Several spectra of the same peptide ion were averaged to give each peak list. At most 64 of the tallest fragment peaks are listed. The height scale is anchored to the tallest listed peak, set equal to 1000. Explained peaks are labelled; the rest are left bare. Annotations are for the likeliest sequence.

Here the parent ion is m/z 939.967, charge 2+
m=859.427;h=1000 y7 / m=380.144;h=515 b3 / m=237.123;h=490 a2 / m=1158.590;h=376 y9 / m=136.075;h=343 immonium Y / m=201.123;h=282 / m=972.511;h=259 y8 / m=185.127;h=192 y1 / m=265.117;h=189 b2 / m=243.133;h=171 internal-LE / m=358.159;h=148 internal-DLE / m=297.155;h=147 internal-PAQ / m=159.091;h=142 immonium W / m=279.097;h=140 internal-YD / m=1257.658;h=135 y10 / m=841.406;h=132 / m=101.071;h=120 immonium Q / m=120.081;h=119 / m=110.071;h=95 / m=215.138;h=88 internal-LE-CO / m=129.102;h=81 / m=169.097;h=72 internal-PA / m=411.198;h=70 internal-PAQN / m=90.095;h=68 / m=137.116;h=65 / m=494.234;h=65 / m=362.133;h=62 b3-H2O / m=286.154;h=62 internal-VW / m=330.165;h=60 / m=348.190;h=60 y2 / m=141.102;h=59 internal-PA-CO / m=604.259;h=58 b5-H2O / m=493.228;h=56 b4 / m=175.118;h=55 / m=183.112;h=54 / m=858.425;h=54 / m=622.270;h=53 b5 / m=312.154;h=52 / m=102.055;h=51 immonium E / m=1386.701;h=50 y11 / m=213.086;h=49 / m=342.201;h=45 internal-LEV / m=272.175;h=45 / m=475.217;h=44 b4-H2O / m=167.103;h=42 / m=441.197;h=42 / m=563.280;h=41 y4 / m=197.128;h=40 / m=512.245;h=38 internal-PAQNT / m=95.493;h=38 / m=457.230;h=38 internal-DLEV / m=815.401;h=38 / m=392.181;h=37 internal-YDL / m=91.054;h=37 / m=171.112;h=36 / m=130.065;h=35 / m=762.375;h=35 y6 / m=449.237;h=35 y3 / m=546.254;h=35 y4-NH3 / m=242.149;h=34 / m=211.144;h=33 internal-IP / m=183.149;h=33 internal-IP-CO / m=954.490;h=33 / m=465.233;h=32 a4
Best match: TYDLEVWIPAQNTYR[Label:13C(6)15N(4)] [99%]
Mods: a heavy SILAC label on R15
Calculated mass: 1877.9187 Da
Bonds covered: 12 of 14
Protein match: Serine--tRNA ligase (serS, P0A8L1)
Location: 340-354
Taxon: Escherichia coli

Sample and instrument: Sample species: Escherichia coli. For these spectra the fragmentation method was HCD.